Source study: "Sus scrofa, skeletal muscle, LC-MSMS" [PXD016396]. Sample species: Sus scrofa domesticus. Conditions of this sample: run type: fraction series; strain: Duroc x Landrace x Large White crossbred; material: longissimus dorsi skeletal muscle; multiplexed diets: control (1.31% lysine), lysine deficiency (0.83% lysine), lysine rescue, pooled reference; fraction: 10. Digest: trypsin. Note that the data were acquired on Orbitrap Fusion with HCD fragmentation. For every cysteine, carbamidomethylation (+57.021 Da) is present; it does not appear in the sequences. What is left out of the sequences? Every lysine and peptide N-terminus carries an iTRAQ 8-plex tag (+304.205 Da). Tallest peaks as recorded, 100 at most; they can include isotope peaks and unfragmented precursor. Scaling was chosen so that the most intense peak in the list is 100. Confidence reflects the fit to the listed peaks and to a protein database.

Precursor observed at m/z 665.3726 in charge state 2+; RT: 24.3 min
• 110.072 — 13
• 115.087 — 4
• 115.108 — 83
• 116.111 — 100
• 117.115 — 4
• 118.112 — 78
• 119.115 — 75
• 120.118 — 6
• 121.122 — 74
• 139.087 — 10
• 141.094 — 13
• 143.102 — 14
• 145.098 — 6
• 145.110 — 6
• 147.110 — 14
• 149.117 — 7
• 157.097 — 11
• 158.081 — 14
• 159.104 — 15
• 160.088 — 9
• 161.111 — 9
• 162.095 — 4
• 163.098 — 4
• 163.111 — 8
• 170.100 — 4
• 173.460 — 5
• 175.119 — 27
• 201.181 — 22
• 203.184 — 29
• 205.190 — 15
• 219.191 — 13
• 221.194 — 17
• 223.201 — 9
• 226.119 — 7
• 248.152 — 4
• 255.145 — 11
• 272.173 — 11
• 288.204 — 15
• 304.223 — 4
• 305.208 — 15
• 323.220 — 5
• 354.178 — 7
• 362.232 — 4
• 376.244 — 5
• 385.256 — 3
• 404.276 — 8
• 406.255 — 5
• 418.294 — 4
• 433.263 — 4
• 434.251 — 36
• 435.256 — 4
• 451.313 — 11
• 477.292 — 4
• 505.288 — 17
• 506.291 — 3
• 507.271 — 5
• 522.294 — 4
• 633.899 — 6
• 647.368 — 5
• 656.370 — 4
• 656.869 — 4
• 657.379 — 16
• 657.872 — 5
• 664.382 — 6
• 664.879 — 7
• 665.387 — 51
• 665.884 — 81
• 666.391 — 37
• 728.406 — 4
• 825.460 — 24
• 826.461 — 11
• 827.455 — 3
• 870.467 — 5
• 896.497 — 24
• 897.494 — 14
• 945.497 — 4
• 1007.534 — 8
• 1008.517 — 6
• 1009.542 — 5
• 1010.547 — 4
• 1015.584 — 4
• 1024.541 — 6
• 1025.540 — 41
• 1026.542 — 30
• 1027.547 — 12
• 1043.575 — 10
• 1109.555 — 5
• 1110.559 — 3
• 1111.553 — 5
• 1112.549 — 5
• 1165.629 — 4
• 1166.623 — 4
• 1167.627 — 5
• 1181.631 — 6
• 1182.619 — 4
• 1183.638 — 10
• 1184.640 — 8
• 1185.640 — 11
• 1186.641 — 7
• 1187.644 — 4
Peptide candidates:
- EAPQQSLPR, almost certain, 99%
PTMs: only the fixed ones; Precursor error: -3.7 ppm; Explained intensity: 44%; Cleavages seen: 6 of 8; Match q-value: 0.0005; Residues whose order the peaks leave open: Q4-S6
Annotated peaks: 115.108 [tag reporter], 116.111 [tag reporter], 117.115 [tag reporter], 118.112 [tag reporter], 119.115 [tag reporter], 120.118 [tag reporter], 121.122 [tag reporter], 175.119 [y1], 255.145 [y2-NH3], 272.173 [y2], 354.178 [internal PQQ], 385.256 [y3], 434.251 [b1], 435.256 [b1+i], 505.288 [b2], 506.291 [b2+i], 656.370 [p-H2O(2+)], 656.869 [p-NH3(2+)], 728.406 [y6], 825.460 [y7], 826.461 [y7+i], 896.497 [y8], 897.494 [y8+i], 945.497 [b6]